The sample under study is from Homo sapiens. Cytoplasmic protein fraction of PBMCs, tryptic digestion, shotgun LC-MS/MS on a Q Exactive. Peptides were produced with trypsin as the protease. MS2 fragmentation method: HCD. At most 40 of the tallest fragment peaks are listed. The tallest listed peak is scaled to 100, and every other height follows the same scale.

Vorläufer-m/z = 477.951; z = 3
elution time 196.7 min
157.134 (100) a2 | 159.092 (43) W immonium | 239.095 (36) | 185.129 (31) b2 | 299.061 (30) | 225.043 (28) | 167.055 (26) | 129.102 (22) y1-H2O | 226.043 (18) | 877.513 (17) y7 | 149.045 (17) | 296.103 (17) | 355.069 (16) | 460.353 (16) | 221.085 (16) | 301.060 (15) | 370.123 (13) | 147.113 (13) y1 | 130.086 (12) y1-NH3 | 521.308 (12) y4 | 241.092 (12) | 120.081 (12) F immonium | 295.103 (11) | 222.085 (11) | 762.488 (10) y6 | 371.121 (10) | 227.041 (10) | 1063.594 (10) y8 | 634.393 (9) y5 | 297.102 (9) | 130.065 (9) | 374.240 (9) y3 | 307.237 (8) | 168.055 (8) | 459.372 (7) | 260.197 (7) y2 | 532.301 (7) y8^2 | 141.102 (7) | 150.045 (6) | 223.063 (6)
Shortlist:
1) ALALWDKLFNLK [99%]
PTMs: none; Formula: C70H110N16O16; Matched intensity: 47%; Bond coverage: 9 of 11; From protein: Nesprin-2 (SYNE2, Q8WXH0); Species: Homo sapiens; Precursor neutral mass: 1430.831 Da; Order not shown by the fragments: A1-L2, A3-L4